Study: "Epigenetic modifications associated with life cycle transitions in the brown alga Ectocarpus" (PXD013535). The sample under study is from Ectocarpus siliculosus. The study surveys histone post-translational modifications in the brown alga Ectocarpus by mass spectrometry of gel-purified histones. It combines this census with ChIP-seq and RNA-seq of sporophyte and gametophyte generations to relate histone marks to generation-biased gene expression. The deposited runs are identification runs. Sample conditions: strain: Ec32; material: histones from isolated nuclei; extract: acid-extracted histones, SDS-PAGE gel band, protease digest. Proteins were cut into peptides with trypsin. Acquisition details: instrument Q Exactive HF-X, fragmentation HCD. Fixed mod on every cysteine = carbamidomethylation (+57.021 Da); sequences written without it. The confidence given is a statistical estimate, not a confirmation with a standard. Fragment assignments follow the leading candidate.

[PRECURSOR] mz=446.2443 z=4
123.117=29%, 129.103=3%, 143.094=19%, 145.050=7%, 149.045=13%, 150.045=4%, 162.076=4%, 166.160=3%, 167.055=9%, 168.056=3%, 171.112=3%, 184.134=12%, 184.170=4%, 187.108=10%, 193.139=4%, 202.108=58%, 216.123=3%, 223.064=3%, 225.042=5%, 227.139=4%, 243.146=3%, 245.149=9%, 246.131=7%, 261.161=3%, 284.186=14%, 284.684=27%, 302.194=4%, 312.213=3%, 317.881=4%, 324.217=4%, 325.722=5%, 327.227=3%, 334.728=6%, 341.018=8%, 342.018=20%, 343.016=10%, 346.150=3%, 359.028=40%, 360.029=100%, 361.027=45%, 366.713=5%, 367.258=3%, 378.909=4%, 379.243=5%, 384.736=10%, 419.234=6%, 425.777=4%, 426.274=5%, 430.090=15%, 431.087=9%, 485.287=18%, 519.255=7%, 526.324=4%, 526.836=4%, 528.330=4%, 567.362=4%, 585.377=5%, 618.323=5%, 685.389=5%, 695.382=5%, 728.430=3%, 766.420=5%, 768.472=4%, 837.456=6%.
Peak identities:
  695.38 y(5)
  766.42 y(6)
  837.46 y(7)
  419.23 y(7)++
  519.26 b(5)
  618.32 b(6)
First choice: KAGDFVLDVAATQYKR
Probability: 0.90
Calculated mass: 1780.9472 Da
Share of listed intensity explained: 5%
Source protein: Ubiquinol cytochrome c reductase subunit QCR7 (QCR, D8LK78)
Location: 7-22
Taxon: Ectocarpus siliculosus
Residues the ladder does not order: K1-F5, L7-V9, T12-R16